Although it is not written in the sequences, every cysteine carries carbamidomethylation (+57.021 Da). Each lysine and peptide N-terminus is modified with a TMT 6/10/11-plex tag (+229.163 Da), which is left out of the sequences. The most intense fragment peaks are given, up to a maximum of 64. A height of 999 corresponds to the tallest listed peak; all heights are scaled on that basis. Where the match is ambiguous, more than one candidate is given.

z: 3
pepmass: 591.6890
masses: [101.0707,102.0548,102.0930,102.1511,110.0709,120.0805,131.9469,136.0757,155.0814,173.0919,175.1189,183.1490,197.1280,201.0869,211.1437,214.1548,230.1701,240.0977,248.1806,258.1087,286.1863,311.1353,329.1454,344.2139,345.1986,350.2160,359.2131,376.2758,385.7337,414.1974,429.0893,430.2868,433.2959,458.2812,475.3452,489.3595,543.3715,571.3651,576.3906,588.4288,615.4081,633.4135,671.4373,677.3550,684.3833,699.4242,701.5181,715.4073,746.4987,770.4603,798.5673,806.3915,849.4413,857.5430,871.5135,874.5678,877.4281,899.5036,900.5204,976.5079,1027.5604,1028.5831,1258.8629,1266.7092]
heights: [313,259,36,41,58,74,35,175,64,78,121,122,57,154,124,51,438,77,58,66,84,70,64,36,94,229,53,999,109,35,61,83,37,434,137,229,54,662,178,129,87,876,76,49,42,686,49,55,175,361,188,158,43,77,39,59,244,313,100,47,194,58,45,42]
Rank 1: DLLQAEQLGSLK, 0.99
PTMs: only the fixed ones
Chemical formula: C73[13C]8H139N17[15N]2O24
Error: +0.1 ppm
Share of listed intensity explained: 68%
Backbone bonds with an ion: 11 of 11
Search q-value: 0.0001
Species: Rattus norvegicus
Precursor neutral mass: 1772.045 Da
Assignments:
* 376.2758 = y1
* 633.4135 = y4
* 699.4242 = b4
* 571.3651 = b3
* 230.1701 = intact tag
* 458.2812 = b2
* 770.4603 = b5
* 101.0707 = imm Q
* 899.5036 = b6
* 102.0548 = imm E
* 489.3595 = y2
* 1027.5604 = b7
* 576.3906 = y3
* 746.4987 = y5
* 201.0869 = int AE
* 345.1986 = b1
* 615.4081 = y4-H2O
* 430.2868 = a2
* 173.0919 = int AE-CO
* 240.0977 = int EQ-H2O
* 311.1353 = int QAE-H2O
* 258.1087 = int EQ
* 329.1454 = int QAE
* 543.3715 = a3
* 871.5135 = a6

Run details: Sample organism: Rattus norvegicus. Experimental condition: strain: INS-1E; material: cell lysate; medium: Krebs-Ringer bicarbonate HEPES buffer; multiplexed conditions: high glucose 16.7 mM and low glucose 2.5 mM at 5, 30 and 60 min. The peptides come from proteins digested with trypsin. Acquisition was done on LTQ Orbitrap Elite.